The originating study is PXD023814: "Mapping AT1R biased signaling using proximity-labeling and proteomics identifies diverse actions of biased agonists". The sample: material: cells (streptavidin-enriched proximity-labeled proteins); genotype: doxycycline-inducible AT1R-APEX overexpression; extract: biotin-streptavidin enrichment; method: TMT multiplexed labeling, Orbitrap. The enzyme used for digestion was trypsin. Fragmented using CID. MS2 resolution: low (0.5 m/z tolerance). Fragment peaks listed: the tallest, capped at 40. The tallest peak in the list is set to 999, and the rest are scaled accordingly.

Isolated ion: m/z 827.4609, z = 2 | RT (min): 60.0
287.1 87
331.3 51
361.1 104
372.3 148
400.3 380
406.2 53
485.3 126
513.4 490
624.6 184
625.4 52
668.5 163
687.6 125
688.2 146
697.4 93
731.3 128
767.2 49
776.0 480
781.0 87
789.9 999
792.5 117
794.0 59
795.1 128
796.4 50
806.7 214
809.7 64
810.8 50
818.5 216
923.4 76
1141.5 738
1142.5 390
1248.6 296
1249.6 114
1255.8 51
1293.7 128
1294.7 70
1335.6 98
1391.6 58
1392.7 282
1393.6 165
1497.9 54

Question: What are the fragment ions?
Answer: y2 +WR 361.1 | y5 +LQE 731.3 | y9 1141.5 | b1 +[TMT6plex]-G 287.1 | b2 +L 400.3 | b3 +I 513.4 | b5 +PS 697.4 | b7 +PE 923.4 | b10 +LQE 1293.7 | a2 372.3 | a3 485.3 | precursor-H2O^2+ 818.5 | y9 M+1 1142.5 | b10 M+1 1294.7

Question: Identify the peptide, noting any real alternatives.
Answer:
1) [TMT6plex]-GLIPSPELQEWR, near certain, 99%

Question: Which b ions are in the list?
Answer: b1, b2, b3, b5, b7 and b10.